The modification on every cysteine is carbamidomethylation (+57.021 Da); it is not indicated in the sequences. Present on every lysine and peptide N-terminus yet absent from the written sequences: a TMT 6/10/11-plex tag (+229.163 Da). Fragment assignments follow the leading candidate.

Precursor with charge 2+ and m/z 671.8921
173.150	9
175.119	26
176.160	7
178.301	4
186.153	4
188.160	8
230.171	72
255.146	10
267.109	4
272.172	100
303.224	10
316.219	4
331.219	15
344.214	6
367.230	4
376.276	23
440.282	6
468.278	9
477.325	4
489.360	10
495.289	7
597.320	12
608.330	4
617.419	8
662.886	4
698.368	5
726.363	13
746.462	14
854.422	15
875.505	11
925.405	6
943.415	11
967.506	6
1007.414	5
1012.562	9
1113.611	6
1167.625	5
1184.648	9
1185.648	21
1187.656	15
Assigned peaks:
  376.276 y1 +K
  489.360 y2 +L
  617.419 y3 +Q
  746.462 y4 +E
  875.505 y5 +E
  1012.562 y6 +H
  331.219 b1 +T
  468.278 b2 +H
  597.320 b3 +E
  726.363 b4 +E
  854.422 b5 +Q
  967.506 b6 +L
  303.224 a1
  440.282 a2
  698.368 a4
  662.886 precursor-H2O^2
  230.171 whole tag
Possible identities:
- THEEQLK - 0.99
Mods: only the fixed ones | Elemental formula: C53[13C]8H101N13[15N]2O18 | Share of listed intensity explained: 46% | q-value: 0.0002 | Protein match: Plectin (Plec, Q9QXS1) | Location: 1252-1258

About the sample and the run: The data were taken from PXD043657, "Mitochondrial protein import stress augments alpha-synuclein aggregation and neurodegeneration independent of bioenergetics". The biological source of the sample is Mus musculus. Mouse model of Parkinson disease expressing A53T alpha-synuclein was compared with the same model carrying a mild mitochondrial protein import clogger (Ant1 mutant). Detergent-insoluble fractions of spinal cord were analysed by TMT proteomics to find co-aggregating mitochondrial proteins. Recorded for this sample: material: spinal cord, Triton X-100 insoluble fraction; extract: 0.5% Triton X-100 insoluble fraction. Digest: trypsin. Spectrometer: Orbitrap Fusion Lumos.